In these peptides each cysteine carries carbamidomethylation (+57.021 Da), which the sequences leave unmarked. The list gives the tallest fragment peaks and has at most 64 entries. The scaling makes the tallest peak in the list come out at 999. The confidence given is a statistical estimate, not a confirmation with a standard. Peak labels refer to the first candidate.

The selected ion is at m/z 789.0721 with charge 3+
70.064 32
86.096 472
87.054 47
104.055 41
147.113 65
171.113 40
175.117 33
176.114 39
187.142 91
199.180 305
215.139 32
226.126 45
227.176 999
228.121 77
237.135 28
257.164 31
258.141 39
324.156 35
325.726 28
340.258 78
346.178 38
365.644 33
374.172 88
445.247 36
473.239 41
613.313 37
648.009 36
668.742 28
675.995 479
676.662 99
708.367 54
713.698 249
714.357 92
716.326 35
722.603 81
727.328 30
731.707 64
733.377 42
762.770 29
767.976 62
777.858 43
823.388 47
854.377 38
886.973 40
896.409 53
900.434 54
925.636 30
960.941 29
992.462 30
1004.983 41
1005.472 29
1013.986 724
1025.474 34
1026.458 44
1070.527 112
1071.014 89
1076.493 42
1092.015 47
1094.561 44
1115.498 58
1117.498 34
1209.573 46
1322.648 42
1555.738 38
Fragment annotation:
mz,ion
70.06,immonium P
86.10,immonium L/I
175.12,y1+
199.18,a2+
227.18,b2+
340.26,b3+
374.17,internal PEF
473.24,internal PEFV
676.00,y17+++
900.43,y15++
1004.98,y17-NH3++
1094.56,y9+
1209.57,y10+
1322.65,y11+
ID: LIIPEFVCALDASDEFLKER
Probability: 90%
Modified residues: only the fixed ones; Chemical formula: C107H169N25O33S; Mass error: -3.8 ppm; Intensity explained: 46%; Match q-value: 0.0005; From protein: Adenylate kinase 7 (AK7, A0A5F5PQX6); Position in protein: 513-532; Taxon: Equus caballus

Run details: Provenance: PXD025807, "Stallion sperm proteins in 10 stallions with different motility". Species of origin: Equus caballus. Recorded for this sample: material: spermatozoa; method: reversed-phase UHPLC, positive ESI, Q-TOF, auto MS/MS, label-free. Protease for the digest: trypsin. Fragmentation was carried out by CID.